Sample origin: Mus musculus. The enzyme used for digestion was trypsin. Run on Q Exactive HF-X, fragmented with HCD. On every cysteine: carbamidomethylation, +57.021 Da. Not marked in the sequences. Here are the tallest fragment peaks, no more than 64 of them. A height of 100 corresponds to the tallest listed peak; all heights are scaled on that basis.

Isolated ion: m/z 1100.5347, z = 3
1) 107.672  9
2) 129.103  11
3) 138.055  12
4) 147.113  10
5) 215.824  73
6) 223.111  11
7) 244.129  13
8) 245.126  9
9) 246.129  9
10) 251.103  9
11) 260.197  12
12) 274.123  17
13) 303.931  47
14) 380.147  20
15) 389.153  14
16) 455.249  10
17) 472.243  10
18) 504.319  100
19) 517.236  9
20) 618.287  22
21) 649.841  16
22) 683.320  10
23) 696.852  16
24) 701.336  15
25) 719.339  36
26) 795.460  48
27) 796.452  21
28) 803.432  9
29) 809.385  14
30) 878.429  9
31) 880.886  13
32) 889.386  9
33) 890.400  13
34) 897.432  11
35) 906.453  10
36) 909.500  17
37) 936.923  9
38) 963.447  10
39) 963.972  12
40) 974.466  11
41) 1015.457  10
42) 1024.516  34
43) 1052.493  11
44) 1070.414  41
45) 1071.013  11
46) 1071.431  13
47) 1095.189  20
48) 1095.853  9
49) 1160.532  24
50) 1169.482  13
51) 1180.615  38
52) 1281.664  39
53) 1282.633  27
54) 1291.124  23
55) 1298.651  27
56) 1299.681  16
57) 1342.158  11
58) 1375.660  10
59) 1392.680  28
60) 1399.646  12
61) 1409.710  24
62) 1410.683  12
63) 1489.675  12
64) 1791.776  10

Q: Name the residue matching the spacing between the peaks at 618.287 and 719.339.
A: The match is threonine (T): gap 101.052, residue mass 101.048.

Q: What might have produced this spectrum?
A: LCDKTTPTGWTLDQCIQTGVDNPGHPFIK [99%]

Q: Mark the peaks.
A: 129.103 = y1-H2O+; 147.113 = y1+; 244.129 = int. DK; 246.129 = a2+; 260.197 = y2+; 274.123 = b2+; 389.153 = b3+; 455.249 = y8++; 504.319 = y4+; 517.236 = b4+; 618.287 = b5+; 696.852 = y13-NH3++; 701.336 = b6-H2O+; 719.339 = b6+; 795.460 = y7+; 809.385 = b14++; 880.886 = b15-NH3++; 889.386 = b15++; 897.432 = y16-NH3++; 909.500 = y8+; 936.923 = b16-H2O++; 963.447 = y17++; 974.466 = b9+; 1024.516 = y9+; 1160.532 = b10+; 1180.615 = y11+; 1281.664 = y12+; 1282.633 = y23-NH3++; 1291.124 = y23++; 1392.680 = y13-NH3+; 1409.710 = y13+; 1489.675 = b13+

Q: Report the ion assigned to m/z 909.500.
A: Peak at m/z 909.500, assigned y8+: the last 8 residues (NPGHPFIK), charge 1+.

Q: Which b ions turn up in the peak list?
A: b2, b3, b4, b5, b6, b9, b10, b13, b14 and b15.